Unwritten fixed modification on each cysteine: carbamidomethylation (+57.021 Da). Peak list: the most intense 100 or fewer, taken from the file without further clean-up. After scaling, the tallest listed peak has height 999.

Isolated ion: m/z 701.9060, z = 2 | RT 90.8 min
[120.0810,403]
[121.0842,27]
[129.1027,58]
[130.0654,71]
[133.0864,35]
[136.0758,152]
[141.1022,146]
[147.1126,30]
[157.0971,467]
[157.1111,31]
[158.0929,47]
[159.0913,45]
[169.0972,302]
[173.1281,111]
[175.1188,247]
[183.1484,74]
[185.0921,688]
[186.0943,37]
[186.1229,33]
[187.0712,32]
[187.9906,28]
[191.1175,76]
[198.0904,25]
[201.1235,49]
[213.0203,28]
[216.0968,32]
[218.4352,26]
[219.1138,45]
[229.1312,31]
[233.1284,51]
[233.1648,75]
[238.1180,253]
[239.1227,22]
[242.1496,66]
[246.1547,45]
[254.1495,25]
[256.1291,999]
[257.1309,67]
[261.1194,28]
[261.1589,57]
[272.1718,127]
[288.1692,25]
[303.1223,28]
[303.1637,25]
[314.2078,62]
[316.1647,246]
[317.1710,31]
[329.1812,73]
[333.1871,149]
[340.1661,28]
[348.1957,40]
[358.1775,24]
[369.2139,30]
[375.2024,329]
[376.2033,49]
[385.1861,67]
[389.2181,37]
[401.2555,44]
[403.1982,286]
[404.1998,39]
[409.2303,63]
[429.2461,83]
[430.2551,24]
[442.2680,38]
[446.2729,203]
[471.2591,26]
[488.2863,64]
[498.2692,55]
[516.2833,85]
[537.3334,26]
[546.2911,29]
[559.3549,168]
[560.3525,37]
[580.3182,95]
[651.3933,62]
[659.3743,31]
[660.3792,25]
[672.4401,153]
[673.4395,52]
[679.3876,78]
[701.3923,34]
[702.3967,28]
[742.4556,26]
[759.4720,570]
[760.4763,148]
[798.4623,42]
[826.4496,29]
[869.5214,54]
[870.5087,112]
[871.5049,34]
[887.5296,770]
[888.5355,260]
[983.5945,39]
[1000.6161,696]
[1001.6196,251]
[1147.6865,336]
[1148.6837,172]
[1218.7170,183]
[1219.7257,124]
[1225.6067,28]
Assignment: SPAFLQSLILSAR [0.99]
Modifications: none
Calculated mass: 1401.7980 Da
Precursor mass error: -0.4 ppm
Bond coverage: 11 of 12
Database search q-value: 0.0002
Protein: Nephrocystin 3-like N-terminal domain-containing protein (KXV57_000471, A0A9P8N8D5)
Protein positions: 706-718
Annotation:
F immonium	120.0810
F immonium M+1	121.0842
internal PA-CO	141.1022
a2	157.0971
y1-NH3	158.0929
internal PA	169.0972
internal SL-CO	173.1281
y1	175.1188
b2	185.0921
b2 M+1	186.0943
internal AF-CO	191.1175
internal SL	201.1235
internal QS	216.0968
internal AF	219.1138
y2-NH3	229.1312
internal FL-CO	233.1648
b3-H2O	238.1180
b3-H2O M+1	239.1227
internal LQ	242.1496
y2	246.1547
b3	256.1291
b3 M+1	257.1309
internal FL	261.1589
internal SLI	314.2078
y3-NH3	316.1647
y3-NH3 M+1	317.1710
internal LQS	329.1812
y3	333.1871
a4	375.2024
a4 M+1	376.2033
b4-H2O	385.1861
internal FLQ	389.2181
b4	403.1982
b4 M+1	404.1998
y4-NH3	429.2461
internal LQSL	442.2680
y4	446.2729
a5	488.2863
b5-H2O	498.2692
b5	516.2833
y5	559.3549
y6	672.4401
y6 M+1	673.4395
y7	759.4720
y7 M+1	760.4763
b8-H2O	826.4496
y8-H2O	869.5214
y8-NH3	870.5087
y8-NH3 M+1	871.5049
y8	887.5296
y8 M+1	888.5355
y9-NH3	983.5945
y9	1000.6161
y9 M+1	1001.6196
y10	1147.6865
y10 M+1	1148.6837
y11	1218.7170
y11 M+1	1219.7257

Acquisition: Source organism: Aspergillus fumigatus CEA10. The sample: strain: CEA10; extract: SDS buffer extract. The digest was prepared with trypsin. Source instrument: Q Exactive HF.